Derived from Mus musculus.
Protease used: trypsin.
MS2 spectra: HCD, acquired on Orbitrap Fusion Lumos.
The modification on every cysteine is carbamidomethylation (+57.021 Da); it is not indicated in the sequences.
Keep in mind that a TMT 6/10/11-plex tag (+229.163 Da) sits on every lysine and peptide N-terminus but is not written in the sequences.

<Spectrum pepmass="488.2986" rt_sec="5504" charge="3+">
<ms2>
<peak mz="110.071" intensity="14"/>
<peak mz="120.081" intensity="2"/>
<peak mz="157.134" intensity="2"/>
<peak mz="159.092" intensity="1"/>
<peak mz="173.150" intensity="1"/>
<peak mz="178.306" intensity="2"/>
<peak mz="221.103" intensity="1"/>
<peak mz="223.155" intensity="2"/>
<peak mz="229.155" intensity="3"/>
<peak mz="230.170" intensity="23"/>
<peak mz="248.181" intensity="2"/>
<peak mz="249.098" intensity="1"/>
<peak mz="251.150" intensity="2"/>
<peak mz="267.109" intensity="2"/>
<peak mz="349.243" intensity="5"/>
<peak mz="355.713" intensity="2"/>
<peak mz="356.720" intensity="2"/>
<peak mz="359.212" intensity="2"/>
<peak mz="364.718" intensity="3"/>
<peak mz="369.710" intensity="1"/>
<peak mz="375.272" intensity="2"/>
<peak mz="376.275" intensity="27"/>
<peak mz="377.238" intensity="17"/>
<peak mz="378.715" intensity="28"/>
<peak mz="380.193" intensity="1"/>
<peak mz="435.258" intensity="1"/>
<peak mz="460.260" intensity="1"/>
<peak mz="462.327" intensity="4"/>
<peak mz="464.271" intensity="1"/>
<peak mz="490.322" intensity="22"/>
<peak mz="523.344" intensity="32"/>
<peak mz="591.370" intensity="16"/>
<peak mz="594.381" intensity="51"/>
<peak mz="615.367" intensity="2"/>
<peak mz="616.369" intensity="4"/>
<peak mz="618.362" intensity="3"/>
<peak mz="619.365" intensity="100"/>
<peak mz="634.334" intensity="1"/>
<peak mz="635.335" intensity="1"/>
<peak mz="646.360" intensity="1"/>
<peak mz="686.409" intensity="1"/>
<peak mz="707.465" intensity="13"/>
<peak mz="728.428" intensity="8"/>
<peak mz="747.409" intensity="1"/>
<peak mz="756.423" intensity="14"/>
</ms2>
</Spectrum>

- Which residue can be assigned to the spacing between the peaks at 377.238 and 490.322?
  Spacing 113.084 -> leucine or isoleucine (L/I), residue mass 113.084.

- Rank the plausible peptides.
  FLEHLAFK - confident

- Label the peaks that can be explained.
  110.071  H immonium
120.081  F immonium
223.155  int(HL-28)
230.170  intact tag
249.098  int(EH-18)
251.150  int(HL)
267.109  int(EH)
349.243  a1
369.710  b4-18^2+
376.275  y1
377.238  b1
378.715  b4^2+
380.193  int(LEH)
435.258  b5^2+
462.327  a2
490.322  b2
523.344  y2
591.370  a3
594.381  y3
619.365  b3
707.465  y4
728.428  a4
756.423  b4

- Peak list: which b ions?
  b1, b2, b3, b4 and b5.

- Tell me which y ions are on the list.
  y1, y2, y3 and y4.